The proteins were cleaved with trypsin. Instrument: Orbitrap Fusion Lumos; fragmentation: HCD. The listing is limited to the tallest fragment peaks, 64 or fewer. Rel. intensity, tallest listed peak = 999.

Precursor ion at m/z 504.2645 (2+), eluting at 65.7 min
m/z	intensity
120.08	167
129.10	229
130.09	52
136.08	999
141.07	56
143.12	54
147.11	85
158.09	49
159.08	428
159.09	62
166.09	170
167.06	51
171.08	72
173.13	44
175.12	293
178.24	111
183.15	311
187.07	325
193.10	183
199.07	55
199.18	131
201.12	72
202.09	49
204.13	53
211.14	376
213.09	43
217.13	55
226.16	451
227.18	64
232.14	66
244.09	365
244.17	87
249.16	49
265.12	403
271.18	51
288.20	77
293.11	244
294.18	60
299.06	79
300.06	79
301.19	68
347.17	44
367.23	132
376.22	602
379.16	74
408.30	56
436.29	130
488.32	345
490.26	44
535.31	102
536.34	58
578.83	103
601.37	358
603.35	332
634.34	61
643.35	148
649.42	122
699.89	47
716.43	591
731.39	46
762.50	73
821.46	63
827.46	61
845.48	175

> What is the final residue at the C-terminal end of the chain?
Residue: phenylalanine (F).

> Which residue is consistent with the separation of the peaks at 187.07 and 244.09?
Taking the difference yields 57.02, in agreement with glycine (G), residue mass 57.02.

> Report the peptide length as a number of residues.
It has 9 residues.

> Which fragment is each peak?
166.09 y1; 376.22 y3; 601.37 y5; 301.19 y5 2+; 821.46 y7; 187.07 b2; 244.09 b3; 159.08 a2; 436.29 internal-PKPI; 120.08 imm(F); 136.08 imm(Y)

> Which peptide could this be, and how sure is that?
- DAGYPKPIF	good

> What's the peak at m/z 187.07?
mz=187.07; ion=b2; description=the first 2 residues (DA), charge 1+

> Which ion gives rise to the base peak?
The ion at m/z 136.08 is imm(Y), corresponding to the immonium ion of tyrosine.

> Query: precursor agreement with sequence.
Error +2.0 ppm vs. calculated m/z 504.2635.